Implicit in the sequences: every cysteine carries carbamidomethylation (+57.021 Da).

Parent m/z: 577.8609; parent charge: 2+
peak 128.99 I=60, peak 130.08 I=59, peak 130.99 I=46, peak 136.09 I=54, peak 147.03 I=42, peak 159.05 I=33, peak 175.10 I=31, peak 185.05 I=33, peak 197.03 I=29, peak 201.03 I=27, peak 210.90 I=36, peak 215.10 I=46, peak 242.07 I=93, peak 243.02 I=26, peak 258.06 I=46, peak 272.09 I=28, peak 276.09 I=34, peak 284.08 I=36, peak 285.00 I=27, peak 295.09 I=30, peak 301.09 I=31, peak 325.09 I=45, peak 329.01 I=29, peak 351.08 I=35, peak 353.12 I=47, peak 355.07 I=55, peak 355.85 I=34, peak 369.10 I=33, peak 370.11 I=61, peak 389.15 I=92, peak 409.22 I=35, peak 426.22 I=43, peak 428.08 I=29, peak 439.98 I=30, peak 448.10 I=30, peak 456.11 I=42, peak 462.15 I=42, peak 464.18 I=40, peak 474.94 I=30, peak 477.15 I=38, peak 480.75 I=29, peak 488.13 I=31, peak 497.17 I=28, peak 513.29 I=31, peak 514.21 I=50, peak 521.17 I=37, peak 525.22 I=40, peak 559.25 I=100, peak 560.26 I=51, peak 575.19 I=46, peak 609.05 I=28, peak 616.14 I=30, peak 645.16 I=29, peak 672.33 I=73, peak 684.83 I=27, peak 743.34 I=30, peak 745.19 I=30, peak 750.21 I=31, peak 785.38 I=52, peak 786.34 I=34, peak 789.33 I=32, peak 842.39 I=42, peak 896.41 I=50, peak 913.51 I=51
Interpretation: LQQILAVLEK
Match confidence: firm
Mods: none
Chemical formula: C53H95N13O15
Cleavages seen: 8 of 9
Source protein: DNA repair protein RadA (radA, Q117H9)
Residues: 390-399
Residues whose order the peaks leave open: L1-Q2
Interpreted peaks: 128.99 = y1-H2O, 147.03 = y1, 242.07 = b2, 276.09 = y2, 353.12 = b3-NH3, 370.11 = b3, 389.15 = y3, 488.13 = y4, 559.25 = y5, 672.33 = y6, 785.38 = y7, 786.34 = y7 13C, 913.51 = y8

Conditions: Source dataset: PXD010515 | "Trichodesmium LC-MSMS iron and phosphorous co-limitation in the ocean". Biological source: Trichodesmium erythraeum IMS101. The protease used was trypsin. Acquisition instrument: Orbitrap Fusion. Fragment masses are of low resolution, good to about 0.5 m/z.